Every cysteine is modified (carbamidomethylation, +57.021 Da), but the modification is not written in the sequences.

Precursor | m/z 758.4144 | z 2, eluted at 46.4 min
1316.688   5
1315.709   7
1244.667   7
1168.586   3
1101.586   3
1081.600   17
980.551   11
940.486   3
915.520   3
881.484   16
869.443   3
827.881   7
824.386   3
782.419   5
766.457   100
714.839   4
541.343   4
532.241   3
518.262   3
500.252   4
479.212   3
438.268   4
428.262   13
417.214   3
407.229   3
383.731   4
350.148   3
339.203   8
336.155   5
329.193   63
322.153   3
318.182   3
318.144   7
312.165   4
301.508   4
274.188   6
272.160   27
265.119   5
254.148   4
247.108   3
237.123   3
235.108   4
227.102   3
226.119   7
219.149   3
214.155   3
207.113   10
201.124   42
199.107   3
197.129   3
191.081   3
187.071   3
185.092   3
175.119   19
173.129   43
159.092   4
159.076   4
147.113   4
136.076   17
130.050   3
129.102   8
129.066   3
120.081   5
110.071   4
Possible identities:
1) SIAYTVDPQLVPGR | 0.99
Elemental formula: C68H110N18O21; Mass error: +3.3 ppm; Intensity explained: 79%; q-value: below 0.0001; Protein: Putative cytochrome P450 (cyp0831, Q70AR7); Precursor neutral mass: 1514.814 Da; Stretches of unproven order: S1-I2, P8-Q9, P12-G13
Interpreted peaks: immonium Y (136.076); a2 (173.129); y1 (175.119); internal VP (197.129); b2 (201.124); internal AY-CO (207.113); internal PQ (226.119); internal AY (235.108); internal YT-CO (237.123); internal YT-H2O (247.108); b3-H2O (254.148); internal YT (265.119); b3 (272.160); y3-NH3 (312.165); internal AYT-H2O (318.144); y3 (329.193); internal AYT (336.155); internal PQL (339.203); y7++ (383.731); b4-H2O (417.214); y4 (428.262); internal PQLV (438.268); internal YTVD (479.212); b5-H2O (518.262); y5 (541.343); y7 (766.457); y8 (881.484); y9 (980.551); y10 (1081.600); y11 (1244.667); y12 (1315.709)

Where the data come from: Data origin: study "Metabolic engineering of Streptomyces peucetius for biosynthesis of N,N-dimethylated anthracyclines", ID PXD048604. The sample is from Streptomyces peucetius subsp. caesius. Proteins were cut into peptides with trypsin. These are HCD spectra acquired on Q Exactive HF.